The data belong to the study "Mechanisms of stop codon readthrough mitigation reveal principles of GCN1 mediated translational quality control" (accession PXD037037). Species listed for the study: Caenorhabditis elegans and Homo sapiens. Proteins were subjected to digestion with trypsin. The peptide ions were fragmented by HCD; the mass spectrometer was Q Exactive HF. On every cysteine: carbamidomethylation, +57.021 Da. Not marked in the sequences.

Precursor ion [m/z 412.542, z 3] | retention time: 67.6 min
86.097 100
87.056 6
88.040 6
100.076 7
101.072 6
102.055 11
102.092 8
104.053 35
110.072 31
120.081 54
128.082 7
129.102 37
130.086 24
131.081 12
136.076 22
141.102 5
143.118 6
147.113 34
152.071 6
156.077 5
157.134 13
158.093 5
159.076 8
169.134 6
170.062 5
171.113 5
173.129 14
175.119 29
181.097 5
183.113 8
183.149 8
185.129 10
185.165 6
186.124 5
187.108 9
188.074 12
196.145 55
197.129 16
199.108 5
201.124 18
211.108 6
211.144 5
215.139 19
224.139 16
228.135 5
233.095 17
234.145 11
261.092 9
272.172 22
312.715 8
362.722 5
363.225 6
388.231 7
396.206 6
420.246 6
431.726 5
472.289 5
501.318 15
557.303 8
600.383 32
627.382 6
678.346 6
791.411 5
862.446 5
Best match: MELASFHSVSK
Confidence: very high, 99%
Cleavages seen: 7 of 10
Protein match: alanine transaminase (C32F10.8, O01685)
Position in protein: 312-322
Explained peaks: immonium L/I 86.097, immonium F 120.081, y1-H2O 129.102, immonium M 104.053, y1 147.113, immonium H 110.072, y1-NH3 130.086, a2 233.095, immonium E 102.055, y2 234.145, b2 261.092, y5 557.303, y4 420.246, y7²⁺ 396.206, y8 862.446, y7 791.411, y8²⁺ 431.726